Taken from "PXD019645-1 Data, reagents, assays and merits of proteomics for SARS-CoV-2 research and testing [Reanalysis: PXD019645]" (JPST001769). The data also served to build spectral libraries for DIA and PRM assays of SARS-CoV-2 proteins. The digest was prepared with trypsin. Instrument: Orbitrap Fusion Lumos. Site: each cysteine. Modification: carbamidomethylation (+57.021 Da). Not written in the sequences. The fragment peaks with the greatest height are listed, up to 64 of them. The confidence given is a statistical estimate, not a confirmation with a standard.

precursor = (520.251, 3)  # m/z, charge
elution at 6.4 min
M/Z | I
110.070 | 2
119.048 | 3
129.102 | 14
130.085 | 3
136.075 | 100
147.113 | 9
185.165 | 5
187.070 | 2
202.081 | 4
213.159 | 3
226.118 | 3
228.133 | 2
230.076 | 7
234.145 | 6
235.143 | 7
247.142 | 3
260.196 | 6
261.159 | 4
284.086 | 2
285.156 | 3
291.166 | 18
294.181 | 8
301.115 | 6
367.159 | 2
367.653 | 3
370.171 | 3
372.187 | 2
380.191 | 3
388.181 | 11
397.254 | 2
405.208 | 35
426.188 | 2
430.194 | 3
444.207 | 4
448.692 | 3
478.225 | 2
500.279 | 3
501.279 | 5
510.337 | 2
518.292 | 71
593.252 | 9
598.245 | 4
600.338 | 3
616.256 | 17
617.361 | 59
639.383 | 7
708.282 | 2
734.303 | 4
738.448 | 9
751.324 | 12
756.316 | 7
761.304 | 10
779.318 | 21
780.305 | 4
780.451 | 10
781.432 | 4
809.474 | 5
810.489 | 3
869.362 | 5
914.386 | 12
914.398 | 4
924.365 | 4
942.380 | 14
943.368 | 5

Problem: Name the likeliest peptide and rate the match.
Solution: ADKEGDYYVLNGSK
Assignment confidence: 0.99

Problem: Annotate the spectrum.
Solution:
  147.113 y1
  234.145 y2
  291.166 y3
  405.208 y4
  518.292 y5
  617.361 y6
  187.070 b2
  444.207 b4
  616.256 b6
  779.318 b7
  942.380 b8
  129.102 y1-H2O
  130.085 y1-NH3
  388.181 y4-NH3
  500.279 y5-H2O
  600.338 y6-NH3
  598.245 b6-H2O
  761.304 b7-H2O
  924.365 b8-H2O
  751.324 a7
  914.386 a8
  185.165 int. VL-CO
  213.159 int. VL
  228.133 int. LN
  285.156 int. LNG
  372.187 int. LNGS
  430.194 int. DKEG
  136.075 immonium Y

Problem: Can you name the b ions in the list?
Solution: b2, b4, b6, b7 and b8.

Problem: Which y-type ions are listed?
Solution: y1, y2, y3, y4, y5 and y6.

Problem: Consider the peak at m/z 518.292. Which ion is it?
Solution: The identity of the m/z 518.292 peak is y5: the last 5 residues (LNGSK), charge 1+.